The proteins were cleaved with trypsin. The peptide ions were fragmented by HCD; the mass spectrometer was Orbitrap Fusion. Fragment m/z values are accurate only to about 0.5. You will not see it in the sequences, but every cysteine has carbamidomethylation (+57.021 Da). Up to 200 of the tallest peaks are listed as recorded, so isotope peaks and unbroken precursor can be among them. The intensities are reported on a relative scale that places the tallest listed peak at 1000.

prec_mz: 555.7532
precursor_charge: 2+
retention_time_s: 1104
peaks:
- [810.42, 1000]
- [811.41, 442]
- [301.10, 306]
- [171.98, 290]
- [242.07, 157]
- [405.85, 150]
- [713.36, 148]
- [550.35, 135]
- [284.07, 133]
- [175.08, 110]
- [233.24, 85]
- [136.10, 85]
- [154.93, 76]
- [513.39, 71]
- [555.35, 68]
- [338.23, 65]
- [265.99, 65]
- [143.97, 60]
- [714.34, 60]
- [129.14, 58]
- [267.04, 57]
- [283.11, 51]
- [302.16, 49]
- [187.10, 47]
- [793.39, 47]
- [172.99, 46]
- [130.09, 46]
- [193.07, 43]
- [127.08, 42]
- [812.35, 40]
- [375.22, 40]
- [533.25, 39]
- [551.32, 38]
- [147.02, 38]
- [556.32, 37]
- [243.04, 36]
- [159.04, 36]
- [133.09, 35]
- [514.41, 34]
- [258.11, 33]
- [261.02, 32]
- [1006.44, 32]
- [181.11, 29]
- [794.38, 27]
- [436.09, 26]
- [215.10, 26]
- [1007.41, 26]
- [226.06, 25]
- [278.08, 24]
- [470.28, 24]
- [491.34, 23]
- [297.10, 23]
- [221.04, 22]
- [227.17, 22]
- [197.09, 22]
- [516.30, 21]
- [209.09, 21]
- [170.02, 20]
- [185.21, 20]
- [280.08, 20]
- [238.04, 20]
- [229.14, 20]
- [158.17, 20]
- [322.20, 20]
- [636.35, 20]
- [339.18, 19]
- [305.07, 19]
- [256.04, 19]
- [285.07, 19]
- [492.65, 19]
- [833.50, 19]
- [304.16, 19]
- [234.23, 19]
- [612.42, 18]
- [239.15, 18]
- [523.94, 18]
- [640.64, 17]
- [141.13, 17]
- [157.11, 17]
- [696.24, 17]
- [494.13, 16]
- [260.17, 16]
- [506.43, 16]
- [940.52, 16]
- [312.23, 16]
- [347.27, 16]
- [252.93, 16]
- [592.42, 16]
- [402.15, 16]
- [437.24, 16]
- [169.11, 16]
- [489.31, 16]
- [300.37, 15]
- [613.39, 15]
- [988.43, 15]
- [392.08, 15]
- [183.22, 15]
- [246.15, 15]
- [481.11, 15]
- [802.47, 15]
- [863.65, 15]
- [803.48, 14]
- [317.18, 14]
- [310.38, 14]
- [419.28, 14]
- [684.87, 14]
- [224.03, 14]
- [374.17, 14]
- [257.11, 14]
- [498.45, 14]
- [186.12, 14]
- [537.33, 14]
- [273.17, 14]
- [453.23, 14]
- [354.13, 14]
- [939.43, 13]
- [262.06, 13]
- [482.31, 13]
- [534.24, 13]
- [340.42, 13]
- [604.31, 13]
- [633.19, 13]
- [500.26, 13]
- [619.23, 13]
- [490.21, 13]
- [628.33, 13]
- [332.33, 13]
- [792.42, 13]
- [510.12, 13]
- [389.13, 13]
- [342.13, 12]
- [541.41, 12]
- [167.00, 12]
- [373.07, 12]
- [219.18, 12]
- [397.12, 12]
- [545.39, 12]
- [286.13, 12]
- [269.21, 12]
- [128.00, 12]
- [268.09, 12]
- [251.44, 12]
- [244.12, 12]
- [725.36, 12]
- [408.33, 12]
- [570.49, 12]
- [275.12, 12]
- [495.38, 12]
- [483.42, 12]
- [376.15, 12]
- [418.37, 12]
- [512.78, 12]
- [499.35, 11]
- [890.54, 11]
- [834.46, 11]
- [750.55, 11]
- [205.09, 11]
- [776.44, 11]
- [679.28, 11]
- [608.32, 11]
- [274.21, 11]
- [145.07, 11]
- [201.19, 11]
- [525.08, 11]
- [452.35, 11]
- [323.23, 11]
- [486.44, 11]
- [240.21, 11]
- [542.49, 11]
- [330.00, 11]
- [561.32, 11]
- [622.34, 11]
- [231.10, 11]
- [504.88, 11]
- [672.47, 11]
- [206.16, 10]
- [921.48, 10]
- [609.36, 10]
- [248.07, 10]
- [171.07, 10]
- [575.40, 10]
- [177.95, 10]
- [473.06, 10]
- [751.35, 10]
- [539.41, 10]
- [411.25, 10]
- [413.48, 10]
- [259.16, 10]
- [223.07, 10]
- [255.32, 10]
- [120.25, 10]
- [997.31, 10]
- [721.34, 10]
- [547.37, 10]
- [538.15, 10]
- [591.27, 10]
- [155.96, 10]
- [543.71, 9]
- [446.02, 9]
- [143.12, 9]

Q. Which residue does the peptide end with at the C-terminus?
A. R, arginine.

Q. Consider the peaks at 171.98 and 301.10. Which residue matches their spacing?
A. The gap amounts to 129.12; the matching residue is glutamate (E) at residue mass 129.04.

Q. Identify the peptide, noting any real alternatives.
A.
* NGEPYNNFR - 0.99

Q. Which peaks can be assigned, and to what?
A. 136.10: imm Y | 171.98: b2+ | 175.08: y1+ | 283.11: b3-H2O+ | 284.07: b3-NH3+ | 301.10: b3+ | 405.85: y6++ | 436.09: y3+ | 470.28: y7++ | 550.35: y4+ | 551.32: y4+ isotope | 713.36: y5+ | 714.34: y5+ isotope | 793.39: y6-NH3+ | 794.38: y6-NH3+ isotope | 810.42: y6+ | 811.41: y6+ isotope

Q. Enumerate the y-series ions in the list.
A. y1, y3, y4, y5, y6 and y7.

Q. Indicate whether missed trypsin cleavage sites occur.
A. None present.

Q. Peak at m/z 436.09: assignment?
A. The peak at m/z 436.09 belongs to y3+, i.e. the last 3 residues (NFR), charge 1+.